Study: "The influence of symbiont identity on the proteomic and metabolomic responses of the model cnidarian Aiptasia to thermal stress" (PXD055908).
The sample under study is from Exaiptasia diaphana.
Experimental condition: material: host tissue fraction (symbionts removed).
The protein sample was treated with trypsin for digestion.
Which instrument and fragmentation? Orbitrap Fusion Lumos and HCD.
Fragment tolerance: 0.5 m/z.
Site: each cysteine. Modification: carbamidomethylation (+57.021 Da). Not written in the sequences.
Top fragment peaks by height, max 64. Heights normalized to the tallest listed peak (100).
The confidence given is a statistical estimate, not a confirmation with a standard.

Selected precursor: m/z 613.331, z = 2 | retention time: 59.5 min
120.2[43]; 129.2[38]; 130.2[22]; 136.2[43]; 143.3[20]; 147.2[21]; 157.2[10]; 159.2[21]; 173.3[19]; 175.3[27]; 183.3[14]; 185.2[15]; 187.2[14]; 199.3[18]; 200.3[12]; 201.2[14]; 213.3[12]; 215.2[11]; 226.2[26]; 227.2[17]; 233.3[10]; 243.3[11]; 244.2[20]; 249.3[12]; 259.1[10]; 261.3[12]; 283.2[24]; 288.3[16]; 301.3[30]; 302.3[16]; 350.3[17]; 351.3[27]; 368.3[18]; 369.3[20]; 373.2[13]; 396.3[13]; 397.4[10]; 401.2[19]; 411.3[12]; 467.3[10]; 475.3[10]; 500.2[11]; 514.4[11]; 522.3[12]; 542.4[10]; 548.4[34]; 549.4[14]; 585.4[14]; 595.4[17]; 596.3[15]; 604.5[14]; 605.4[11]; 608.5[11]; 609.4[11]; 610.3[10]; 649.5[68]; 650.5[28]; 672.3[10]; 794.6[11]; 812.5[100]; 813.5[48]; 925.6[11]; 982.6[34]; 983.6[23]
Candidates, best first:
* ENGLYTFIIR 99%
Monoisotopic mass: 1224.6503 Da | Matched intensity: 51% | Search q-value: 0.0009 | Source protein: non-specific serine/threonine protein kinase (A0A913YCT5) | Protein positions: 12581-12590 | Protein's organism: Exaiptasia diaphana | Precursor neutral mass: 1224.647 Da
Explained peaks: 175.3 = y(1), 288.3 = y(2), 401.2 = y(3), 548.4 = y(4), 649.5 = y(5), 812.5 = y(6), 925.6 = y(7), 982.6 = y(8), 244.2 = b(2), 301.3 = b(3), 157.2 = y(1)-H2O, 794.6 = y(6)-H2O, 226.2 = b(2)-H2O, 283.2 = b(3)-H2O, 396.3 = b(4)-H2O, 604.5 = precursor-H2O 2+, 120.2 = imm F, 136.2 = imm Y, 549.4 = y(4) isotope, 650.5 = y(5) isotope, 813.5 = y(6) isotope, 983.6 = y(8) isotope